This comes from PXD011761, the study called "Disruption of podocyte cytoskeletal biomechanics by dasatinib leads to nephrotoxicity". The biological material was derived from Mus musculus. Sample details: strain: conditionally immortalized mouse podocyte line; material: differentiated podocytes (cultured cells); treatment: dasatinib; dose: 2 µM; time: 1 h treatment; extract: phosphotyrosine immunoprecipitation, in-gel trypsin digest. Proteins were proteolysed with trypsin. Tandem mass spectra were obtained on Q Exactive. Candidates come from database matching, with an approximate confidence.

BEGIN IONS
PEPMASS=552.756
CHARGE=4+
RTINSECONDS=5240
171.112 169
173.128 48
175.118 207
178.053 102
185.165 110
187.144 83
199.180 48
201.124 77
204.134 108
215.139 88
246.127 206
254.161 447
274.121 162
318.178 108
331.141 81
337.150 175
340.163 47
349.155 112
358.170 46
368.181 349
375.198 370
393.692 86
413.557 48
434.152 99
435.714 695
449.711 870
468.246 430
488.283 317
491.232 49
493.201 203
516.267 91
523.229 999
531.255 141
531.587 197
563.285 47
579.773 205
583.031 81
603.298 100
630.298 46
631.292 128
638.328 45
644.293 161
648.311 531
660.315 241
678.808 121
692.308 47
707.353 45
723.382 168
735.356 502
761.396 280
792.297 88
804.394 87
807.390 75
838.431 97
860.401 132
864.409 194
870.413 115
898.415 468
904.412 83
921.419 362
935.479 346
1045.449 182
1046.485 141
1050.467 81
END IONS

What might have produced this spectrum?
RPHETGGYM[Oxidation]LEC[Carbamidomethyl]LC[Carbamidomethyl]LGNGK (confidence 99%)

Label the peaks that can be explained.
171.112 -> LG internal | 204.134 -> y2 | 246.127 -> C[Carbamidomethyl]L-CO internal | 254.161 -> b2 | 274.121 -> C[Carbamidomethyl]L internal | 318.178 -> y3 | 331.141 -> C[Carbamidomethyl]LG internal | 349.155 -> b9^3 | 358.170 -> y4-NH3 | 368.181 -> b7^2 | 375.198 -> y4 | 434.152 -> C[Carbamidomethyl]LC[Carbamidomethyl] internal | 449.711 -> b8^2 | 488.283 -> y5 | 523.229 -> b9^2 | 579.773 -> b10^2 | 603.298 -> b5-H2O | 631.292 -> y6-NH3 | 644.293 -> b11^2 | 648.311 -> y6 | 660.315 -> b6-H2O | 707.353 -> a7 | 735.356 -> b7 | 761.396 -> y7 | 898.415 -> b8 | 921.419 -> y8 | 1045.449 -> b9 | 1050.467 -> y9

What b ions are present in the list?
b2, b7, b8, b9, b10 and b11.

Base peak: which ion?
Assignment for m/z 523.229: b9^2, i.e. the first 9 residues (RPHETGGYM), charge 2+.

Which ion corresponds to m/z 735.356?
m/z 735.356 is assigned as b7, that is, the first 7 residues (RPHETGG), charge 1+.